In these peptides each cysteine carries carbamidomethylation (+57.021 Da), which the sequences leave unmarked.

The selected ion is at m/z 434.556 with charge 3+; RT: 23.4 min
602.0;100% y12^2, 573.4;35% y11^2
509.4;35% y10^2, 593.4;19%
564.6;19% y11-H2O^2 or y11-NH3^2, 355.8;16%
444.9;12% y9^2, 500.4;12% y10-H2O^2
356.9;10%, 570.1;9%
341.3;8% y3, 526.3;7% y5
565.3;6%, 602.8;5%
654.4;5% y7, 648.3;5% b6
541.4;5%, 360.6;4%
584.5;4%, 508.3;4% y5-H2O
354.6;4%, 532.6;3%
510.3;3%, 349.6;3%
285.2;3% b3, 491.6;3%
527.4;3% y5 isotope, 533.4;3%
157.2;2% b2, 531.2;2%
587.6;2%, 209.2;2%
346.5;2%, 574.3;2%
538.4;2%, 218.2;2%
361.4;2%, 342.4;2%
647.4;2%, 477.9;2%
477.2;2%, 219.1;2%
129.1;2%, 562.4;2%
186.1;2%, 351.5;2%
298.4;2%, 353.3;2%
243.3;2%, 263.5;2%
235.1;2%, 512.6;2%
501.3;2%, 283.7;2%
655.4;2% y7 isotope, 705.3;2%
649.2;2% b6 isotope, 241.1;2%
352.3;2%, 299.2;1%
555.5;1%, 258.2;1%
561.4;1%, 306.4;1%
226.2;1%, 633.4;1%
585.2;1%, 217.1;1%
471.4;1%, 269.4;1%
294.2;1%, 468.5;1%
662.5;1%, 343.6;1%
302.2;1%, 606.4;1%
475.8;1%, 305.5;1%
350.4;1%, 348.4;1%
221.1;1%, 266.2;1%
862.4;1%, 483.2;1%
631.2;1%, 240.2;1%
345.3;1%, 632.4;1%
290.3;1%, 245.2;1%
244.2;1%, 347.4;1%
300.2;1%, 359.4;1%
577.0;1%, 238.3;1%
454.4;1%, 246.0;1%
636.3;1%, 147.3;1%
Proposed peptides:
1. VGQESM[Oxidation]GAGKPPK [very high]
Mods: oxidation on M6; Molecular formula: C54H92N16O19S; Calculated mass: 1300.6445 Da; Bond coverage: 7 of 12; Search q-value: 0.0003; Protein match: Protein BatD (batD, Q6MJI6); Taxon: Bdellovibrio bacteriovorus; Neutral mass: 1300.646 Da; Order not shown by the fragments: S5-M6, G7-A8, G9-K10, P11-K13

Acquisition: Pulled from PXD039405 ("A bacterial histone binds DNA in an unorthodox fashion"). Sample conditions: organism: Bdellovibrio bacteriovorus; material: cells; extract: sucrose gradient top fraction (soluble cytosolic proteins); method: LTQ Orbitrap Velos, CID, 120 min stepped gradient. Peptides were produced with trypsin as the protease. The data were collected using CID fragmentation. Fragment tolerance: 0.5 m/z.